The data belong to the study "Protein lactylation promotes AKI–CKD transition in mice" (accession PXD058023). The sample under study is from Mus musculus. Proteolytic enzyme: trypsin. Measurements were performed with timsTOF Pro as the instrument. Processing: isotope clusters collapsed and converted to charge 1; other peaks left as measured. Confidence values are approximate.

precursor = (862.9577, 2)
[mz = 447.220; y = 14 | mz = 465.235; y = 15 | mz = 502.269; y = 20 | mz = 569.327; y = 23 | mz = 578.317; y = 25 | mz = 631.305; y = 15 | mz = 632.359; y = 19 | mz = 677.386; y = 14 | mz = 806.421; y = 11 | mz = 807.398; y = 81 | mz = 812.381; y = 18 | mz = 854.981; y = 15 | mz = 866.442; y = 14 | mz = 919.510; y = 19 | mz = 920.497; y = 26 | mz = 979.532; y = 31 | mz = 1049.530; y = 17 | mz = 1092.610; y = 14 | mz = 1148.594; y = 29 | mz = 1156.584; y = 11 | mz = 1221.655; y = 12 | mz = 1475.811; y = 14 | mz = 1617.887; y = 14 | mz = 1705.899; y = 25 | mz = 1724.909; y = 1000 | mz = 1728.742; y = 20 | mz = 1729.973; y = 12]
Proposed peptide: SPGLK[hydroxyisobutyryl]FETFPTSVTK, probability 40%; alternatively anything else, probability 60%
Neutral mass: 1723.901 Da
Interpreted peaks:
* 465.235 = b8-NH3^2
* 569.327 = b5
* 632.359 = y6
* 1156.584 = y10
* 1724.909 = precursor